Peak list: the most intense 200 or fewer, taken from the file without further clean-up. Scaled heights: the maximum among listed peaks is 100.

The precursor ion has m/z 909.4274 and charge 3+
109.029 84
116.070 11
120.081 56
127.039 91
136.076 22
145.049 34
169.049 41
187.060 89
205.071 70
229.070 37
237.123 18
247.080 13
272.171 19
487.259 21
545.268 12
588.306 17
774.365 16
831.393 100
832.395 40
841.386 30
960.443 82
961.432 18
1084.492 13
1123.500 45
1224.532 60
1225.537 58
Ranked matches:
  AANDGGNQIVSGFATVTYEGGETSQRP (highly likely, 90%)
Molecular formula: C114H176N34O44
Backbone bonds with an ion: 11 of 26
Source protein: Laccase abr2 (abr2, E9RBR0)
Observed mass: 2725.260 Da
Termini: one end was not made by the enzyme
Order not fixed by the main ion series: A1-I9, V10-G12, F13-V16, G21-E22, S24-Q25
Assigned peaks:
y1 +P: 116.070
y2 +R: 272.171
y4 +SQ: 487.259
y5 +T: 588.306
y7 +GE: 774.365
y8 +G: 831.393
y9 +E: 960.443
y10 +Y: 1123.500
y11 +T: 1224.532
b9: 841.386
b12 +VSG: 1084.492
imm. F: 120.081
imm. Y: 136.076
y8 iso1: 832.395
y11 iso1: 1225.537

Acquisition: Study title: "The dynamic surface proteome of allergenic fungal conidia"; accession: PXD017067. Digestion: trypsin. MS/MS acquired on Q Exactive.